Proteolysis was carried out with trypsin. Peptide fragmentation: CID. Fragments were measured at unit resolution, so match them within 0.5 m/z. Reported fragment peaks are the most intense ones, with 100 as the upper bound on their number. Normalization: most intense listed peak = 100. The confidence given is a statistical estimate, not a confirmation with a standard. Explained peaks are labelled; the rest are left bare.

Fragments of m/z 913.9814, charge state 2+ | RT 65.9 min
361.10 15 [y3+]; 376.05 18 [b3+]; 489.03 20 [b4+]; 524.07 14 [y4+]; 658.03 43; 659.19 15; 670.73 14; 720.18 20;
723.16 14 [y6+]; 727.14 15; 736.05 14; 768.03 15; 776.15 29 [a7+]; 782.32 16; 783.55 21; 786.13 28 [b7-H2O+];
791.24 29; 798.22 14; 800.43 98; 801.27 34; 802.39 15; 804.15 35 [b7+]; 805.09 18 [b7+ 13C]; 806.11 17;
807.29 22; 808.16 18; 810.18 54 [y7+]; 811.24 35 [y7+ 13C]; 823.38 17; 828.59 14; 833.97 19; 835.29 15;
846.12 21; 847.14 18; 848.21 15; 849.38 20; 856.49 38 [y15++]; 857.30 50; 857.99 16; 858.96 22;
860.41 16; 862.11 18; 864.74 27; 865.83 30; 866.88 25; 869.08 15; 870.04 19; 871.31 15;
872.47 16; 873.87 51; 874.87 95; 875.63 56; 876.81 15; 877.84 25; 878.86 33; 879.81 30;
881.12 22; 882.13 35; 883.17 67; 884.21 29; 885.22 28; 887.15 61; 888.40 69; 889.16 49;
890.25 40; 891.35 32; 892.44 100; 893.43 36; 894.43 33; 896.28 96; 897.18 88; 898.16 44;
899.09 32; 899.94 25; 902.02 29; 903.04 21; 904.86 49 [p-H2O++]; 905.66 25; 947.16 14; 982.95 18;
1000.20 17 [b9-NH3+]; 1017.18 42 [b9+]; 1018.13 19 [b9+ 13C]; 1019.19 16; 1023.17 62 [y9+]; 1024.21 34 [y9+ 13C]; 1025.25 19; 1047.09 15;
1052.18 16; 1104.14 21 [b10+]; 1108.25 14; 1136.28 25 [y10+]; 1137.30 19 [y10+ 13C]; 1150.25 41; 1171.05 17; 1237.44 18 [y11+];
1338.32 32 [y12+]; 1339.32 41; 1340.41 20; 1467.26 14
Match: DPYITTLNVSQAYTLK
Confidence: almost certain, 99%
Could also be: nothing close
Elemental formula: C83H131N19O27
Calculated monoisotopic mass: 1825.9462 Da
Mass error: +1.1 ppm
Matched intensity: 22%
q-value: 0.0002
Observed mass: 1825.948 Da
Stretches of unproven order: P2-Y3, N8-V9, Q11-A12, T14-K16